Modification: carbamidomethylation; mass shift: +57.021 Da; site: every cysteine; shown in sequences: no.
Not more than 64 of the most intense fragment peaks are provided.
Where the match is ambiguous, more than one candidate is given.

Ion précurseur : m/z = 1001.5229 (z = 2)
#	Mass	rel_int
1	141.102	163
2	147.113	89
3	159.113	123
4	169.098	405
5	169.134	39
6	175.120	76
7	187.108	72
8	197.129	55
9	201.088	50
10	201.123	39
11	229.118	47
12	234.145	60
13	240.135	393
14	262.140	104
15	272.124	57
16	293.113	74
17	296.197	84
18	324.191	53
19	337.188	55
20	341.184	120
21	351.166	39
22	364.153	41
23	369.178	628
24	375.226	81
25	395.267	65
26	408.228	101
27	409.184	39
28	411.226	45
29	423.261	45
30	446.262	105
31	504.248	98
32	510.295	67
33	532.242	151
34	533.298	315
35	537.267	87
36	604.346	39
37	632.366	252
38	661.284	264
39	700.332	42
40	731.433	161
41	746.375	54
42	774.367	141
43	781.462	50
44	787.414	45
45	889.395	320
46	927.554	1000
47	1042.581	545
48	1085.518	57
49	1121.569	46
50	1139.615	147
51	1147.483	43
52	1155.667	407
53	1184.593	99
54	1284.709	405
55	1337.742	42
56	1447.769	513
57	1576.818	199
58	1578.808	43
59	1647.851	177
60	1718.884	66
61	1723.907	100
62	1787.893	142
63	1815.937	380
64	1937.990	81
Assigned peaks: 175.120 [y1], 1042.581 [y11], 1139.615 [y12], 1337.742 [y14], 409.184 [a3]
Candidate: CYLEVVVPVADAQGLAAAR
Assignment confidence: 0.60
Other candidates: MNRSELVAALADRAEVTR - 0.10
Measured neutral mass: 2001.031 Da

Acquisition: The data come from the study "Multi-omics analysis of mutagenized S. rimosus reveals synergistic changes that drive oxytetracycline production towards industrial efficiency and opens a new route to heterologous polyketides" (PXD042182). Species of origin: Streptomyces rimosus subsp. rimosus. Sample conditions: material: cells. Proteins were proteolysed with trypsin. For these measurements the instrument was Q Exactive HF. Fragment m/z values are singly charged equivalents where a charge could be assigned, and as recorded otherwise.